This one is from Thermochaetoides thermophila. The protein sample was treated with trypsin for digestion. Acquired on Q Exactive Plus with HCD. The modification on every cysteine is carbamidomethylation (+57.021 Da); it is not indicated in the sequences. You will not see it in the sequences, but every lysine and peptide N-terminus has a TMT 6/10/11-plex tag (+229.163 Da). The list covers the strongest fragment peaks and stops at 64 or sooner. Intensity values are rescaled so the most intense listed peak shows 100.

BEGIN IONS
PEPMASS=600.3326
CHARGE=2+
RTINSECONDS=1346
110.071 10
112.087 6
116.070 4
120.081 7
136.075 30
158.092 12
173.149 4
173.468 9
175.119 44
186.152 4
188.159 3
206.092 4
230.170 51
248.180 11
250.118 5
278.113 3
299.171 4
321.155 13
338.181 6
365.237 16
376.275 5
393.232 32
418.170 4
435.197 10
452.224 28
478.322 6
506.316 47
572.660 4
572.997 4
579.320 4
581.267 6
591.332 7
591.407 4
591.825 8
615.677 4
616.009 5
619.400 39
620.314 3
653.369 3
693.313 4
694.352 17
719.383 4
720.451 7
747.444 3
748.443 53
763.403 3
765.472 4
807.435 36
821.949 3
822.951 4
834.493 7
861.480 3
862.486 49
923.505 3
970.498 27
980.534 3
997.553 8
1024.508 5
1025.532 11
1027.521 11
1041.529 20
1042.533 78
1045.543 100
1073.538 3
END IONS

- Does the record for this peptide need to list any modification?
  No modification to report.

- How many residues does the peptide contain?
  Peptide length = 7 residues.

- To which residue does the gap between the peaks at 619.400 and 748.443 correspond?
  gap=129.043; residue=glutamate (E); residue mass=129.043

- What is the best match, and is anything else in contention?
  YLLENYR
Estimated confidence: 0.99

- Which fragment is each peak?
  imm. R-NH3 (112.087), imm. Y (136.075), y1-NH3 (158.092), y1 (175.119), tag ion (230.170), internal-NY-CO (250.118), internal-NY (278.113), y2-NH3 (321.155), y2 (338.181), a1 (365.237), b1 (393.232), y3-NH3 (435.197), y3 (452.224), a2 (478.322), b2 (506.316), y4 (581.267), precursor-H2O 2+ (591.332), a3 (591.407), precursor-NH3 2+ (591.825), b3 (619.400), y5 (694.352), a4 (720.451), b4 (748.443), y6 (807.435), a5 (834.493), b5 (862.486)

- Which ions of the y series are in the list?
  y1, y2, y3, y4, y5 and y6.